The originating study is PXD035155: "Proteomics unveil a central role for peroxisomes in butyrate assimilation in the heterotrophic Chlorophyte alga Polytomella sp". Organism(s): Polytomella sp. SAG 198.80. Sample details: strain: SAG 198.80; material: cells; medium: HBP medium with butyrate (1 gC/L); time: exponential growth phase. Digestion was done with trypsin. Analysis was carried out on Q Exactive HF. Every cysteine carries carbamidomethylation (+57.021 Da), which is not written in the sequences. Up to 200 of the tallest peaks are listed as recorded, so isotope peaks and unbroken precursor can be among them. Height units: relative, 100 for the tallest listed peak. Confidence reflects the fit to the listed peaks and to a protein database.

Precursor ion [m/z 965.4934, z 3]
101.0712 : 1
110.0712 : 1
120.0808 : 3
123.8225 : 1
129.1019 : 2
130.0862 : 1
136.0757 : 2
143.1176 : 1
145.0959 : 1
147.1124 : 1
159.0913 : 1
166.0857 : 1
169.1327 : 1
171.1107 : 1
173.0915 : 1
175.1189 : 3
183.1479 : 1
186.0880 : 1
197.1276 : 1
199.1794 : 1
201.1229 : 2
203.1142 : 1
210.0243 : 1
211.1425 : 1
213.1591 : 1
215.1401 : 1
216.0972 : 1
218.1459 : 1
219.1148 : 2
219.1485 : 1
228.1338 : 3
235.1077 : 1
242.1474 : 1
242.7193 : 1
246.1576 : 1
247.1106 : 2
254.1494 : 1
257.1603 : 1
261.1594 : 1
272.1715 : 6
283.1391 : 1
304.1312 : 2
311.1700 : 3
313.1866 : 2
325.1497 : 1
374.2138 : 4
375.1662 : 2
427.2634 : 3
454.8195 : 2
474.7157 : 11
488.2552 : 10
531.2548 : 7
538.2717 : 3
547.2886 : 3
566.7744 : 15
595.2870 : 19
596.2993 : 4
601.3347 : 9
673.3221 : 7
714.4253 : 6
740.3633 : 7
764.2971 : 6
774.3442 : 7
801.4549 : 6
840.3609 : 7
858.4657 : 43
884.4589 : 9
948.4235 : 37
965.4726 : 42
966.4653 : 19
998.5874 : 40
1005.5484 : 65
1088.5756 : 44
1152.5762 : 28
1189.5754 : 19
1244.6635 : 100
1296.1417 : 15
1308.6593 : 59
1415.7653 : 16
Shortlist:
* M[Oxidation]VGAGCATIALAGVGAGLGVM[Oxidation]FGSLINGAAR [near certain, 99%]
Modifications: oxidation on M1 and oxidation on M21 | Calculated monoisotopic mass: 2893.4612 Da | Error: -1.0 ppm | Explained intensity: 64% | Bond coverage: 17 of 30 | Precursor neutral mass: 2893.458 Da | Order taken from the database: M1-V2, G5-T8, I9-A10, L11-G13, V14-L18, G19-V20, G28-A29
Peaks accounted for:
| m/z | ion |
|---|---|
| 120.08 | imm(F) |
| 143.12 | int. GL-CO |
| 145.10 | int. AT-CO |
| 171.11 | int. GL |
| 173.09 | int. AT |
| 175.12 | y1 |
| 186.09 | int. GAG |
| 197.13 | int. TI-H2O |
| 201.12 | int. SL |
| 215.14 | int. TI |
| 219.11 | a2 |
| 228.13 | int. IN |
| 242.15 | int. LAG |
| 246.16 | y2 |
| 247.11 | b2 |
| 304.13 | b3 |
| 311.17 | b4-CH4SO |
| 313.19 | int. ALAG |
| 374.21 | y4 |
| 375.17 | b4 |
| 488.26 | y5 |
| 601.33 | y6 |
| 714.43 | y7 |
| 764.30 | b8 |
| 801.45 | y8 |
| 858.47 | y9 |
| 948.42 | b10 |
| 1005.55 | y10 |
| 1088.58 | y11-CH4SO |
| 1152.58 | y11 |
| 1189.58 | b13 |
| 1244.66 | y13-CH4SO |
| 1308.66 | y13 |